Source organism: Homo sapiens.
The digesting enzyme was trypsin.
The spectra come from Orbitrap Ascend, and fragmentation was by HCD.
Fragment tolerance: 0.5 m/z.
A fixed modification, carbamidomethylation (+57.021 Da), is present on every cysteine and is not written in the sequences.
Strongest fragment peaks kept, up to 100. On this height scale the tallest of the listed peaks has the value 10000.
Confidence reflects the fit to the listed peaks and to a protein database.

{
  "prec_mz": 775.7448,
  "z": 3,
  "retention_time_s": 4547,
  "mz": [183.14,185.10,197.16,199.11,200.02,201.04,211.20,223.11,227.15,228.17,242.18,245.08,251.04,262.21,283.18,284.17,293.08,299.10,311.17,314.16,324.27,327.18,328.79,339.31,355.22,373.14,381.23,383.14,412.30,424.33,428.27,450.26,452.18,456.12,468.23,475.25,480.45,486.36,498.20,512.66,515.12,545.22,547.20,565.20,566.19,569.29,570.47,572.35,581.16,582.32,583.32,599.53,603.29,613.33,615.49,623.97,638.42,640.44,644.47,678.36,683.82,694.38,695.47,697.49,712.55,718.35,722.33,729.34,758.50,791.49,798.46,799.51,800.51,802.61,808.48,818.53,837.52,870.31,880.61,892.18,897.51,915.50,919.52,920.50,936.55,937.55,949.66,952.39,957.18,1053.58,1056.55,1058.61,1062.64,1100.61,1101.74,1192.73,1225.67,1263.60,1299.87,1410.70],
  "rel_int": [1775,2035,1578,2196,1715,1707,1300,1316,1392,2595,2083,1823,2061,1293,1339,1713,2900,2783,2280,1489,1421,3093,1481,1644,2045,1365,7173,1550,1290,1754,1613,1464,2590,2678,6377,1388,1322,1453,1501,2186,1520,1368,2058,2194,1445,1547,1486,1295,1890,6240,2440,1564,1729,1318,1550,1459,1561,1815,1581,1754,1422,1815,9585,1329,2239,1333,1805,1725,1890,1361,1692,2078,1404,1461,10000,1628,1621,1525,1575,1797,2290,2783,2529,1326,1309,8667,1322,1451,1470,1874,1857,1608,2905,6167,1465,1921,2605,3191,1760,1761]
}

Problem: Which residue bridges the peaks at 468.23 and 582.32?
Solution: The step is 114.09; asparagine (N) has residue mass 114.04 and matches it.

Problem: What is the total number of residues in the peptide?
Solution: 20 residues.

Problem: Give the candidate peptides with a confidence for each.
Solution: LGLALNFSVFYYEILNSPEK(+8) (prob. 99%)

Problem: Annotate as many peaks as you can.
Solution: y2 or b3 (284.17), b4 (355.22), y3 (381.23), y4-18 or b5-18 (450.26), y4 (468.23), y5 (582.32), y5+i (583.32), b11(2+) (613.33), y6-17 (678.36), y6 (695.47), b7 (729.34), y7-17 (791.49), b8-18 (798.46), y7 (808.48), b9-18 (897.51), b9 (915.50), y8-18 (919.52), y8-18+i (920.50), y8 (937.55), b10 (1062.64), y9 (1100.61), y9+i (1101.74), b11 (1225.67), y10 (1263.60), y11 (1410.70)

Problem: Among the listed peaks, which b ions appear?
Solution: b4, b7, b9, b10 and b11.